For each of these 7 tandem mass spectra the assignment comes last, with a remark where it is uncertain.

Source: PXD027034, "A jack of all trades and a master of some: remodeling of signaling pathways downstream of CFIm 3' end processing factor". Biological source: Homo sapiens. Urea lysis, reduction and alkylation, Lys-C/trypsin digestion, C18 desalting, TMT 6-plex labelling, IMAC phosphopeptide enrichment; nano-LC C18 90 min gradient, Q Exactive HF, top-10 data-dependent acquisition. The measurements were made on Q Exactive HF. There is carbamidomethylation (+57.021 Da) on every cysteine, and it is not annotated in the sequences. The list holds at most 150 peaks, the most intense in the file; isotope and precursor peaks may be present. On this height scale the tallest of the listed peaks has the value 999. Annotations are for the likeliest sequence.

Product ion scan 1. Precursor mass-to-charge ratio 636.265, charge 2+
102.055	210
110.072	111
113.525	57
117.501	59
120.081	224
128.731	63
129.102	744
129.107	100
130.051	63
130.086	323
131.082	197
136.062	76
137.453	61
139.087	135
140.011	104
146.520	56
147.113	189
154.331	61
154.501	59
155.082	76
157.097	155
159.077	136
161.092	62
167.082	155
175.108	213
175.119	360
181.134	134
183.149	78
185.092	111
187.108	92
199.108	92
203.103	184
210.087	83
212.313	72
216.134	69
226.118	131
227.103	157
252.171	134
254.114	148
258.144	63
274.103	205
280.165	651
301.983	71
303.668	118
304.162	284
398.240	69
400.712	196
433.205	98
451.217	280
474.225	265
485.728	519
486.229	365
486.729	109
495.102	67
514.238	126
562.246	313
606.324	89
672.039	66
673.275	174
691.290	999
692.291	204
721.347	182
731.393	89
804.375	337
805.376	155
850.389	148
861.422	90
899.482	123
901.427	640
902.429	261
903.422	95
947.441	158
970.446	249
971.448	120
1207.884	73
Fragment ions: nothing assigned
Putative IDs: unidentified

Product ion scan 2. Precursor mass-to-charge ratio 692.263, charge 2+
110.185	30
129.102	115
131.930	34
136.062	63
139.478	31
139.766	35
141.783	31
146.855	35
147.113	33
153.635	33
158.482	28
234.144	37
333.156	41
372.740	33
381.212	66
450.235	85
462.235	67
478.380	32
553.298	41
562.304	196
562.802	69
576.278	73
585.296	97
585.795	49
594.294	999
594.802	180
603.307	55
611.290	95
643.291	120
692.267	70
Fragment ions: nothing assigned
Putative IDs: no reliable match

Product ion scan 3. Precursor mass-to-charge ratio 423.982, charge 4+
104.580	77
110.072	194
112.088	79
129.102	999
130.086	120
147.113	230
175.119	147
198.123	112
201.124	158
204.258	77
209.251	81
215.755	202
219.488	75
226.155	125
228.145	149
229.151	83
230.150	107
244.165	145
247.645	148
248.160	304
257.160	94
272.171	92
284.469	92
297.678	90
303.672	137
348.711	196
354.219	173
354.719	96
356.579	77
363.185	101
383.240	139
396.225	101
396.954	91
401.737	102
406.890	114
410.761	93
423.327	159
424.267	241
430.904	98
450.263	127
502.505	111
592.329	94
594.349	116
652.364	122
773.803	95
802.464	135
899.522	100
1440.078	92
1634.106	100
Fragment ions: 147.113 y_1 +K, 248.160 y_2 +T, 363.185 y_3 +D, 592.329 y_5 +TK, 802.464 y_7 +PL, 401.737 y_7++, 899.522 y_8 +P, 450.263 y_8++, 228.145 b_2 +RA, 129.102 y_1-H2O, 130.086 y_1-NH3, 230.150 y_2-H2O, 348.711 b_7-H3PO4++, 652.364 internal-PPLTKD, 112.088 imm. R-NH3
Putative IDs:
#1 RASKAS[+79.9663]LPPLTKDTK - leaning, 70%
#2 RAS[+79.9663]KASLPPLTKDTK - doubtful, 30%

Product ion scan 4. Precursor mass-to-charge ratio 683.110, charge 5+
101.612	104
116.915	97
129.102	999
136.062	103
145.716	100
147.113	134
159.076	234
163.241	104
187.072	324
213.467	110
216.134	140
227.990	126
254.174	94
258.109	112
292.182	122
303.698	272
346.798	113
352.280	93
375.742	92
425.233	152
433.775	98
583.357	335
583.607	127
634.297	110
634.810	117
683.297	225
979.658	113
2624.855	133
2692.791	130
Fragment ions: nothing assigned
Putative IDs: no peptide assigned

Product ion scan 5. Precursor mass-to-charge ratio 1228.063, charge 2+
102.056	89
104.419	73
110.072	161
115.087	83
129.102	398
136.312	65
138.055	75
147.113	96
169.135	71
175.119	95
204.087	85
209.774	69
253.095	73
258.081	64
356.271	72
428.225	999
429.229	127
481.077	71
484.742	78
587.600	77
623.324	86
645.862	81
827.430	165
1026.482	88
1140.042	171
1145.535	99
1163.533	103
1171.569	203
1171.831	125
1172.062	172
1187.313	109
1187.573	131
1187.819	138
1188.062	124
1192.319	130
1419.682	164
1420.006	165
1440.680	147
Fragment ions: nothing assigned
Putative IDs: no reliable match

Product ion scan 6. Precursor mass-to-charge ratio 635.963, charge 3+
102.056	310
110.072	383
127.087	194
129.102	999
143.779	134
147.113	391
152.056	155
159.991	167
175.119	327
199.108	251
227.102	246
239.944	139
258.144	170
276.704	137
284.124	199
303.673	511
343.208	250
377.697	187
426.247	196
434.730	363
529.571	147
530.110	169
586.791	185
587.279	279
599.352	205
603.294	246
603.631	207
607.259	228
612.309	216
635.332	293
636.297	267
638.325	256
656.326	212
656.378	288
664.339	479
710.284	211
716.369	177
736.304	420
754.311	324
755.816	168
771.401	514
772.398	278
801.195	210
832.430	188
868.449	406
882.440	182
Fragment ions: nothing assigned
Putative IDs: no reliable match

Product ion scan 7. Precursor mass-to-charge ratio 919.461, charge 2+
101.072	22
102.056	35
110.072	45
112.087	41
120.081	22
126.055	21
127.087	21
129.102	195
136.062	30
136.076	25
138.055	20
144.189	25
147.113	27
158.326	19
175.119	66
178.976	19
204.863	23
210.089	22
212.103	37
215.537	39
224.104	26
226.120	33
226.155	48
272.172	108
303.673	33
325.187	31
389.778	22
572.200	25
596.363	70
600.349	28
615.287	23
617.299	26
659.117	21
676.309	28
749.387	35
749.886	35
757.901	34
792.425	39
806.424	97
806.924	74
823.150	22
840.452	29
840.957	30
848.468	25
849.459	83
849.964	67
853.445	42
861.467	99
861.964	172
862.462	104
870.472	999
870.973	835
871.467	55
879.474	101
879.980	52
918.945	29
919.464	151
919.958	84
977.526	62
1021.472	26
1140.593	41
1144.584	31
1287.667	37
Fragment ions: 175.119 y_1 +R, 272.172 y_2 +P, 596.363 y_5 +PAR, 226.155 b_2 +KP, 600.349 b_5 +NIF, 977.526 y_10-H3PO4, 1140.593 y_11-H3PO4, 1287.667 y_12-H3PO4, 757.901 y_14-H3PO4++, 806.424 y_15-H3PO4++, 1144.584 b_11-H3PO4, 870.472 precursor-H3PO4++, 919.464 precursor++, 212.103 internal-PN, 226.120 internal-GPA, 325.187 internal-PNI, 112.087 imm. R-NH3, 120.081 imm. F, 136.076 imm. Y, 806.924 y_15-H3PO4++ M+1, 870.973 precursor-H3PO4++ M+1, 871.467 precursor-H3PO4++ M+2, 919.958 precursor++ M+1
Putative IDs:
#1 KPNIFYSGPAS[+79.9663]PARPR - fairly confident, 90%
#2 KPNIFYS[+79.9663]GPASPARPR - doubtful, 5%
Elemental formula: C80H125N24O24P